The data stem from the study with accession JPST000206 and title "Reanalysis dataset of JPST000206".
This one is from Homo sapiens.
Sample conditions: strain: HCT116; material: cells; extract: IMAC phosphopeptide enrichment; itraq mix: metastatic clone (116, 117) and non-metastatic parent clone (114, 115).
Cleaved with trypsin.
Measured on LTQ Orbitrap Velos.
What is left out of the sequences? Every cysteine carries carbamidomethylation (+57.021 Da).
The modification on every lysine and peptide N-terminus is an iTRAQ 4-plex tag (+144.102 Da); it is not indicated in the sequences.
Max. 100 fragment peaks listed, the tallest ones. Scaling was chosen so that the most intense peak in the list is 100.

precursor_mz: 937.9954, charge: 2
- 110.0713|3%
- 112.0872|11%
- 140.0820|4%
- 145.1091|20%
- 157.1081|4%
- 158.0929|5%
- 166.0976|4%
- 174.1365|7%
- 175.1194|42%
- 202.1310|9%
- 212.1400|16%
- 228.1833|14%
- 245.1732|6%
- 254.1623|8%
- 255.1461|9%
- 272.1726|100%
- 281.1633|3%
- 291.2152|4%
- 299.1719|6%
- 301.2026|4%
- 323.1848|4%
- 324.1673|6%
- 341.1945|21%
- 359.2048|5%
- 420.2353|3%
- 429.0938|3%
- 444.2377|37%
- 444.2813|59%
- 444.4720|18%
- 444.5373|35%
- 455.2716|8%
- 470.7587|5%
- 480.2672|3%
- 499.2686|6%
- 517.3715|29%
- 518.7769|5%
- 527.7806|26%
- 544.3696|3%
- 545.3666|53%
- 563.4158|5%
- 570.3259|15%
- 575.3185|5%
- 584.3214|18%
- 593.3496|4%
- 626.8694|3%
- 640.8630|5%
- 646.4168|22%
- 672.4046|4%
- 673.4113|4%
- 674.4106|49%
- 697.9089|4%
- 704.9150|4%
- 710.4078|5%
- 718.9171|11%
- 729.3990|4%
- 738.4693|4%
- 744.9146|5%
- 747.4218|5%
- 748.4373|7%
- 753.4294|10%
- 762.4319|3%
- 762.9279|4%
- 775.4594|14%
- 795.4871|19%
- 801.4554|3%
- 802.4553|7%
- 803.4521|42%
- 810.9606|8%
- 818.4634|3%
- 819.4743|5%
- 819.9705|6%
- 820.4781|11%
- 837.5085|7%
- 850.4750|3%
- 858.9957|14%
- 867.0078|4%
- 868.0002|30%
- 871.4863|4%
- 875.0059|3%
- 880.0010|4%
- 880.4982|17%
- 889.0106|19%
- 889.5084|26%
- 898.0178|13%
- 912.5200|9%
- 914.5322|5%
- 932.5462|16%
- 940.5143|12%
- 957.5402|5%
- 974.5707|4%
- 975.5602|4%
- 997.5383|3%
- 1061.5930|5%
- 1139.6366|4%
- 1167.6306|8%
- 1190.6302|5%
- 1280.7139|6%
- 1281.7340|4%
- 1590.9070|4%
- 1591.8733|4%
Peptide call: GAKEEHGGLIRS[Phospho]PR [99%]
Calculated monoisotopic mass: 1873.9767 Da; Bond coverage: 12 of 13; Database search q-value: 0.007; Protein match: Splicing factor U2AF 65 kDa subunit (U2AF2, P26368); Taxon: Homo sapiens; Stretches of unproven order: A2-K3
Fragment ions: 272.1726 y(2)+, 545.3666 b(3)+, 674.4106 b(4)+, 175.1194 y(1)+, 803.4521 b(5)+, 517.3715 a(3)+, 527.7806 b(8)++, 889.5084 parent-H3PO4++ isotope, 646.4168 a(4)+, 341.1945 y(3)-H3PO4+, 145.1091 intact tag, 889.0106 parent-H3PO4++, 584.3214 b(9)++, 775.4594 a(5)+, 940.5143 b(6)+, 112.0872 imm R-NH3, 718.9171 b(11)++, 753.4294 b(12)-H3PO4++, 912.5200 a(6)+, 202.1310 b(1)+, 255.1461 y(2)-NH3+, 254.1623 y(2)-H2O+, 1167.6306 b(9)+, 174.1365 a(1)+, 837.5085 y(8)-H3PO4+, 499.2686 b(7)++, 1280.7139 b(10)+, 245.1732 a(2)+, 710.4078 b(11)-NH3++, 518.7769 b(8)-H2O++, 575.3185 b(9)-H2O++, 640.8630 b(10)++, 158.0929 y(1)-NH3+, 157.1081 y(1)-H2O+, 1281.7340 b(10)+ isotope, 974.5707 y(9)-H3PO4+, 975.5602 y(9)-H3PO4+ isotope, 1139.6366 a(9)+, 997.5383 b(7)+, 110.0713 imm H